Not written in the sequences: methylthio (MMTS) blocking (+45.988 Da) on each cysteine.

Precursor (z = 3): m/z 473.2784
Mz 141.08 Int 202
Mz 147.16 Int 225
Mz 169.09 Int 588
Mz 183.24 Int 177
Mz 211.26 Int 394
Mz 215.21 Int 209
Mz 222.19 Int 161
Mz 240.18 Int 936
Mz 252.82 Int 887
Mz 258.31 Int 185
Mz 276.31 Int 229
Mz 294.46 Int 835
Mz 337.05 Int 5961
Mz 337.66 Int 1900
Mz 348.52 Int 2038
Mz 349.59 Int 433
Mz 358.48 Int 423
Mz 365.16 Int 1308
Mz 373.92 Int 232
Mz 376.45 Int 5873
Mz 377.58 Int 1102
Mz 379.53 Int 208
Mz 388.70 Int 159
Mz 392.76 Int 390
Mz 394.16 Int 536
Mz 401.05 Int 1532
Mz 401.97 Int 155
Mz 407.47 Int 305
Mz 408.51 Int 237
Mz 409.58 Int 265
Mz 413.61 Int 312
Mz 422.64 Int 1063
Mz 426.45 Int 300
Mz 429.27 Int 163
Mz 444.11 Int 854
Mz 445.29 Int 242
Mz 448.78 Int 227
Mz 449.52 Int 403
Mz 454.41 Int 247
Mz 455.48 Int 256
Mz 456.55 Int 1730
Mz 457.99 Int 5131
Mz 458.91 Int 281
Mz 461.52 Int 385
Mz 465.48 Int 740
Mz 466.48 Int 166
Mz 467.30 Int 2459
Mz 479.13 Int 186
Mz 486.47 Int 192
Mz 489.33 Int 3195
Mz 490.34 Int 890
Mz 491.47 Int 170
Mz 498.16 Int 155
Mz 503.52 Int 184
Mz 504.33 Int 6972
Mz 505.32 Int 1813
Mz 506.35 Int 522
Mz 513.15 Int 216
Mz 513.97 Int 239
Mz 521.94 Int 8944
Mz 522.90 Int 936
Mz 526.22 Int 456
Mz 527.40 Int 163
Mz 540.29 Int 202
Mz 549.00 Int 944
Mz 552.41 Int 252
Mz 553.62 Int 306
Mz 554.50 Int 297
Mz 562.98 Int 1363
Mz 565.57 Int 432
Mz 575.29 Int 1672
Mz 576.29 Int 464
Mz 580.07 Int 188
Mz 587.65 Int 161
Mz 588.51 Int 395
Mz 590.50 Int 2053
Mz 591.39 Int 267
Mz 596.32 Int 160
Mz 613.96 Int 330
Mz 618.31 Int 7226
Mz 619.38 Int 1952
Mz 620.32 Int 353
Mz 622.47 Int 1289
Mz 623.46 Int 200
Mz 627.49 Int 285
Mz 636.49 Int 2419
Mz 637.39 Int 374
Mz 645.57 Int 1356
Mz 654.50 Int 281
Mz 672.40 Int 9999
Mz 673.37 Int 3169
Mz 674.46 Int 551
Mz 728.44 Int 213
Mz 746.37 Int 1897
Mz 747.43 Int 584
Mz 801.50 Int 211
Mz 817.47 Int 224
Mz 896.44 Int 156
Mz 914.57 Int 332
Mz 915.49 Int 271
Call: KLLNMLSNLPFK
Probability: 75%
Runners-up: none of these, probability 25%
Peaks accounted for: 147.16 = y1+, 504.33 = y4+, 252.82 = y4++, 618.31 = y5+, 645.57 = y11++, 914.57 = b8+, 457.99 = b8++, 562.98 = b10++, 401.05 = b7++ or y7-H2O++, 636.49 = b11++ or y11-H2O++, 505.32 = y4+ isotope, 619.38 = y5+ isotope

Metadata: The sample was obtained from Bemisia tabaci. Conditions of this sample: material: whole adult insects; medium: cotton seedlings. Enzyme: trypsin. Spectra were acquired on LTQ Orbitrap Velos. Fragment masses are of low resolution, good to about 0.5 m/z.